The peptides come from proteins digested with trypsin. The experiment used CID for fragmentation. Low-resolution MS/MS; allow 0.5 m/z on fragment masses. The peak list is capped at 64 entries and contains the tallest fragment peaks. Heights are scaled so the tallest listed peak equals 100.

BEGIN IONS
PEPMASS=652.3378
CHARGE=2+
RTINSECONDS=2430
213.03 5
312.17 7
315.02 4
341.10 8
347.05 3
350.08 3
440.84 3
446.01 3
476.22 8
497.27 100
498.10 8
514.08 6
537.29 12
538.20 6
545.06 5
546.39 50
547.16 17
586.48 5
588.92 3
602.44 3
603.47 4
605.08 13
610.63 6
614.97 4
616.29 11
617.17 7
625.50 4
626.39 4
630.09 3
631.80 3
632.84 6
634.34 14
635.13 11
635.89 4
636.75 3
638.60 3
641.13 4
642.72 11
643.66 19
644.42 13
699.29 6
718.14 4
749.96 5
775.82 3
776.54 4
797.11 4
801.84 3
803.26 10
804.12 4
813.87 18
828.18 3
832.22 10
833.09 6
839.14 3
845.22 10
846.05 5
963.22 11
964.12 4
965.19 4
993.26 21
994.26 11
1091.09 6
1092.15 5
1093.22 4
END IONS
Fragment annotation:
- y3, 347.05
- y4, 476.22
- y5, 605.08
- y6, 718.14
- y7, 832.22
- y8, 963.22
- y9^2, 546.39
- b2, 213.03
- b3, 341.10
- b6, 699.29
- b7, 828.18
- y9-18^2, 537.29
- y7 iso1, 833.09
- y8 iso1, 964.12
Leading candidate: VIQMNIEETAR (confidence 99%)
Modifications: none
Chemical formula: C54H94N16O19S
Mass error: +0.7 ppm
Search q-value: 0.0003